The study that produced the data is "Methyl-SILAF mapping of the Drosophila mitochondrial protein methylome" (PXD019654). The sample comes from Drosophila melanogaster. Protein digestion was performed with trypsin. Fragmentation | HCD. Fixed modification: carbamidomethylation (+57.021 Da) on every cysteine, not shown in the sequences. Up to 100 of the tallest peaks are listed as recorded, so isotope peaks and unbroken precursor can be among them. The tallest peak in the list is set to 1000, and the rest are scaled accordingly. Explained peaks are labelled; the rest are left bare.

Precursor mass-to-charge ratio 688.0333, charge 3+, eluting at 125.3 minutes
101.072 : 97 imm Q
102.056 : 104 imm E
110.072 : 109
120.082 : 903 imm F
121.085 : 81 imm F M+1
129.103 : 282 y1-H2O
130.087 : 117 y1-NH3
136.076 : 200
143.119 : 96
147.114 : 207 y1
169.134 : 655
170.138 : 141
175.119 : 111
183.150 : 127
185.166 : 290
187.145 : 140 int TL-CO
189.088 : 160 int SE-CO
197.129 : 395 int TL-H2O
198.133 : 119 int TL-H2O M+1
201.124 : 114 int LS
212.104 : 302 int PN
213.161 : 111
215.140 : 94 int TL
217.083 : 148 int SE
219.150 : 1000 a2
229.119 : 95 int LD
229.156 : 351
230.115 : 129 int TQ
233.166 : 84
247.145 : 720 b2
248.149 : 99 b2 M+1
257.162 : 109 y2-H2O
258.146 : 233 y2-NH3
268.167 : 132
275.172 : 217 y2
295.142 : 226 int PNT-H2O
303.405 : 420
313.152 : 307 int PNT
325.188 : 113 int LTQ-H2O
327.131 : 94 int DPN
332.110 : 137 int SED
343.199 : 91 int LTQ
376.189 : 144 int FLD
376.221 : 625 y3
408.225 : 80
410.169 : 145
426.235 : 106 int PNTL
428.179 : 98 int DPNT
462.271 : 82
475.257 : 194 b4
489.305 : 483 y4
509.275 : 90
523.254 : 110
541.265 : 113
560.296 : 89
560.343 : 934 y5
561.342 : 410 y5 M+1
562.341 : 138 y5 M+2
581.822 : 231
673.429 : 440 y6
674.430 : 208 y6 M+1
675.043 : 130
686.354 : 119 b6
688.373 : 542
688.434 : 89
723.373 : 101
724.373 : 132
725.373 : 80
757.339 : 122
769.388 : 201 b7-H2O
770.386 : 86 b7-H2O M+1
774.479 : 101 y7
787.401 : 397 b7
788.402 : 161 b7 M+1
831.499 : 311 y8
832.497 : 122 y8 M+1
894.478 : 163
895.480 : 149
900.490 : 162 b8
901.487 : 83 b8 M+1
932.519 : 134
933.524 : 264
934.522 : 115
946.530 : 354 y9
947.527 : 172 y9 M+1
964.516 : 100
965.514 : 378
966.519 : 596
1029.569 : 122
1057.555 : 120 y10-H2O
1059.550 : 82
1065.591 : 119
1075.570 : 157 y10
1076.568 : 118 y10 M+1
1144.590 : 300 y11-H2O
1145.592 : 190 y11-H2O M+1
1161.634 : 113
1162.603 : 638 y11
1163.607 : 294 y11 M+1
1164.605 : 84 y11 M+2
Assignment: VFLDPNTLSEDGTIALTQK, 99%
Modifications: none
Elemental formula: C91H148N22O32
Theoretical neutral mass: 2061.0630 Da
Error: +7.3 ppm
Explained intensity: 67%
Bonds covered: 15 of 18
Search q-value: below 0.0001
Residues the ladder does not order: V1-F2, L3-D4, P5-N6